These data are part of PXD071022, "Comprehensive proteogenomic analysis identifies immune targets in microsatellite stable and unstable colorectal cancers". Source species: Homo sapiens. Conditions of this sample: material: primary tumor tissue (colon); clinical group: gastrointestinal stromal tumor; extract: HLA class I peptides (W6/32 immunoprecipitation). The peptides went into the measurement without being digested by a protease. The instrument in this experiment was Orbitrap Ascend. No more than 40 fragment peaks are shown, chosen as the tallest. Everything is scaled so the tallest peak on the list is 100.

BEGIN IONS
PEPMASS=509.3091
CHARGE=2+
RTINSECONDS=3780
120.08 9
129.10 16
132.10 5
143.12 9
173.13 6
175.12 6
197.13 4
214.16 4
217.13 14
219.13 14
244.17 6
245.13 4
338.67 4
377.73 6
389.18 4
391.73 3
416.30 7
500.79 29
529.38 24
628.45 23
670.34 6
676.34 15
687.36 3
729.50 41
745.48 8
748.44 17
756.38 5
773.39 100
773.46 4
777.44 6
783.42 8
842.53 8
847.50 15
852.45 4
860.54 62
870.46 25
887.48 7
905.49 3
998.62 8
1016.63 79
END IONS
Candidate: AVVGAVVFQK 60%; else anything else 40%
Measured neutral mass: 1016.604 Da
Matched peaks:
y7 748.44
y8 847.50
y1-H2O 129.10
a2 143.12
precursor-NH3^2+ 500.79
Imm-F 120.08
Probably mixed in: GVMTVLIKR [z=2] - y1 175.12, b4 389.18, y3 416.30, y4 529.38, y5 628.45, y6 729.50, y7 860.54